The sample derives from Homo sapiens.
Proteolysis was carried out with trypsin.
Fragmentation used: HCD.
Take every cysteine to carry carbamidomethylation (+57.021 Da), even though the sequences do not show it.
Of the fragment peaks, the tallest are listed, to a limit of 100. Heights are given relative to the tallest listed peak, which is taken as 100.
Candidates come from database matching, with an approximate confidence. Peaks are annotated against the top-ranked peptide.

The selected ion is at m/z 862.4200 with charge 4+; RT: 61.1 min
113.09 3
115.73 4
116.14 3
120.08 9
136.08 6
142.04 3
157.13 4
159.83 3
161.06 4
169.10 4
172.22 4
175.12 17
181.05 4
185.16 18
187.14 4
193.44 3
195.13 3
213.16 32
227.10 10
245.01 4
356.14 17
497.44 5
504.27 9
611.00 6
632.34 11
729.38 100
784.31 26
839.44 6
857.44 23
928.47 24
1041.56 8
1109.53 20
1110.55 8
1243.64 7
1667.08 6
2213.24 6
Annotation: imm F 120.08, imm Y 136.08, internal-PA 169.10, y1 175.12, a2 185.16, b2 213.16, internal-PE 227.10, internal-PEE 356.14, y4 504.27, y5 632.34, y6 729.38, y7-H2O 839.44, y7 857.44, y8 928.47, y9 1041.56, b10 1109.53
Likeliest peptide: VLLPAQDQEDPEEFYVLSETTLAQPQSLER selected as M+1
Conf.: low, 50%
Also possible: VLLPAQDQ(deam)EDPEEFYVLSETTLAQPQSLER (very low, 20%); VLLPAQ(deam)DQEDPEEFYVLSETTLAQPQSLER (very low, 20%)
Organism: Homo sapiens
Measured neutral mass: 3445.651 Da (M+1 peak)